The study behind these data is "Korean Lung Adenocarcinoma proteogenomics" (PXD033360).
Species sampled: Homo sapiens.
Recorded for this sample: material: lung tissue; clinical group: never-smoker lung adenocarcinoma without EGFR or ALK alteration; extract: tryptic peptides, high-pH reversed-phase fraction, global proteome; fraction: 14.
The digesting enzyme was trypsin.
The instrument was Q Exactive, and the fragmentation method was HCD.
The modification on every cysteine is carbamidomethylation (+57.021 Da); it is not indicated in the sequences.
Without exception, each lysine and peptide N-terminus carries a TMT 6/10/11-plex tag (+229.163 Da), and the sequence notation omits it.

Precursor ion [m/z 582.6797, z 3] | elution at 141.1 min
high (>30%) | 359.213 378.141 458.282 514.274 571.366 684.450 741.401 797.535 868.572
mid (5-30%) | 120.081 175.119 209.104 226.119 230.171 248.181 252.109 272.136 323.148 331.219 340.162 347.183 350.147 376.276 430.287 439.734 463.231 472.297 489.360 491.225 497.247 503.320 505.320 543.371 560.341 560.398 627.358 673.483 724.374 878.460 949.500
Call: EVLLLAHNLPQNR
P(correct): 0.99
Mods: only the fixed ones; Formula: C75[13C]4H133N22[15N]O21; Calculated monoisotopic mass: 1745.0151 Da; Precursor mass error: +1.2 ppm; Explained intensity: 81%; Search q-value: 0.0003; Source protein: Cell adhesion molecule CEACAM6 (CEACAM6, P40199); Location: 50-62
Identified fragments: 684.450: b4, 571.366: b3, 514.274: y4, 741.401: y6, 797.535: b5, 458.282: b2, 868.572: b6, 359.213: b1, 230.171: tag ion, 627.358: y5, 497.247: y4-NH3, 175.119: y1, 878.460: y7, 252.109: internal-HN, 949.500: y8, 724.374: y6-NH3, 226.119: internal-PQ, 430.287: a2, 439.734: y7++, 560.341: b8++, 209.104: internal-AH, 543.371: a3, 331.219: a1, 503.320: b7++, 323.148: internal-AHN, 272.136: y2-NH3, 340.162: internal-PQN